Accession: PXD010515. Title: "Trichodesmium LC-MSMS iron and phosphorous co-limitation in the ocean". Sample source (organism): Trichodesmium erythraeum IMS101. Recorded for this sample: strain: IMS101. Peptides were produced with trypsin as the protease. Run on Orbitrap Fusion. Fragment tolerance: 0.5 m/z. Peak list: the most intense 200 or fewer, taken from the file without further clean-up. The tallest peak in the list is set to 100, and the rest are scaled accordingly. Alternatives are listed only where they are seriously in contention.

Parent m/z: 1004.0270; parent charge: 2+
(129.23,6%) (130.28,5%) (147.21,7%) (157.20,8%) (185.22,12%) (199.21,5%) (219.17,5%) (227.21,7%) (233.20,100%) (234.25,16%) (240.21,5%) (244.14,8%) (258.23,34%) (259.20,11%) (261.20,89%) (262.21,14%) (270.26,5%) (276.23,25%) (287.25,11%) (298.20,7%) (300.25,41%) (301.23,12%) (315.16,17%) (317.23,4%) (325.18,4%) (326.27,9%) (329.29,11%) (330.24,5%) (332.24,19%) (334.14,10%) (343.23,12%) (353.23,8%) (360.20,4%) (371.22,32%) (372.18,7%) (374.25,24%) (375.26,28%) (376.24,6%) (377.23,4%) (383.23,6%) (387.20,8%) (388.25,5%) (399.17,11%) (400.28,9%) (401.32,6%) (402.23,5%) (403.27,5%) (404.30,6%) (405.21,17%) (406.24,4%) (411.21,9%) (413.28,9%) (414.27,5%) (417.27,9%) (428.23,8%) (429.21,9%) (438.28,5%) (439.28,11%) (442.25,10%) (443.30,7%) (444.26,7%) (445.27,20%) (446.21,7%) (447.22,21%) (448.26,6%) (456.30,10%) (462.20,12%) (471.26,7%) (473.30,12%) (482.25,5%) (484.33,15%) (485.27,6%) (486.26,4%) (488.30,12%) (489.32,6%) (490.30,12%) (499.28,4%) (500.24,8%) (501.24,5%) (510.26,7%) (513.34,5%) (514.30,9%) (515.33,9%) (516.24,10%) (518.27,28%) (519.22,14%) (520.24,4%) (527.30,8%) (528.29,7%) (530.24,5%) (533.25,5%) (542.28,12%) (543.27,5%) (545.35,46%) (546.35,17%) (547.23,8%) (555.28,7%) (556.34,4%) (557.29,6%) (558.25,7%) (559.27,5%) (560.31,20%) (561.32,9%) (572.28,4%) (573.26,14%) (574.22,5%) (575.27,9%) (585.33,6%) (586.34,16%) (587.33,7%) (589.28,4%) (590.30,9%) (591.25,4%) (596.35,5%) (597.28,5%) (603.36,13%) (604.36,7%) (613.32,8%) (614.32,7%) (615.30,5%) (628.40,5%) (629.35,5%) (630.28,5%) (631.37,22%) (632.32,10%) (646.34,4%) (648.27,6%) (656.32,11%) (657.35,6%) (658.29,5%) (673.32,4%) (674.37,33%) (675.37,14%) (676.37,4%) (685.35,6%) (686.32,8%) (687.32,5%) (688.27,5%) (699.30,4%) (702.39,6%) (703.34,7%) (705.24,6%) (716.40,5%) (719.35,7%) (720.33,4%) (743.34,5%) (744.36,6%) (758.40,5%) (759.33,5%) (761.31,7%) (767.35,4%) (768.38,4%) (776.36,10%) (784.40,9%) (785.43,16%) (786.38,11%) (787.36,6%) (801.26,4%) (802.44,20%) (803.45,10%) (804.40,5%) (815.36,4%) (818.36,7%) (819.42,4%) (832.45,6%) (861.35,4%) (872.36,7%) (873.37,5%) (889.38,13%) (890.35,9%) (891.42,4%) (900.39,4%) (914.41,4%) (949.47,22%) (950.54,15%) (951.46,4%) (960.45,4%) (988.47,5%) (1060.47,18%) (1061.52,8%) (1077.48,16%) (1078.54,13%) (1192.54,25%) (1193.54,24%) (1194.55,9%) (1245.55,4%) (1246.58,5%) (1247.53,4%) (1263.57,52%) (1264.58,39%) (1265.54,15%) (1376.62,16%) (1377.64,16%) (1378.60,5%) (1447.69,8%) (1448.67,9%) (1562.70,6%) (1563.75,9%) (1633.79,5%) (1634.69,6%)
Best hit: FILADAIADQFQEGLVEK
Confidence: 99%
PTMs: none
Formula: C92H143N21O29
Calculated monoisotopic mass: 2006.0361 Da
Mass error: +1.7 ppm
Matched intensity: 43%
Backbone bonds with an ion: 16 of 17
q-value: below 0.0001
Taxon: Trichodesmium erythraeum
Precursor neutral mass: 2006.039 Da
Residues whose order the peaks leave open: F1-I2
Annotated peaks:
- y1+, 147.21
- a2+, 233.20
- y2-H2O+, 258.23
- b2+, 261.20
- y2+, 276.23
- b3+, 374.25
- y3+, 375.26
- y3+ 13C, 376.24
- a4+, 417.27
- b4+, 445.27
- b4+ 13C, 446.21
- y4-NH3+, 471.26
- y4+, 488.30
- y5-H2O+, 527.30
- b5-H2O+, 542.28
- b5-H2O+ 13C, 543.27
- y5+, 545.35
- y5+ 13C, 546.35
- b5+, 560.31
- b5+ 13C, 561.32
- a6+, 603.36
- b6-H2O+, 613.32
- b6+, 631.37
- y6-H2O+, 656.32
- y6+, 674.37
- y6+ 13C, 675.37
- a7+, 716.40
- b7+, 744.36
- y7-H2O+, 784.40
- y7-NH3+, 785.43
- y7-NH3+ 13C, 786.38
- y7+, 802.44
- y7+ 13C, 803.45
- y8+, 949.47
- y8+ 13C, 950.54
- y9+, 1077.48
- y9+ 13C, 1078.54
- y10+, 1192.54
- y11-NH3+, 1246.58
- y11-NH3+ 13C, 1247.53
- y11+, 1263.57
- y11+ 13C, 1264.58
- y12+, 1376.62
- y12+ 13C, 1377.64
- y13+, 1447.69
- y13+ 13C, 1448.67
- y14+, 1562.70
- y15+, 1633.79
- y15+ 13C, 1634.69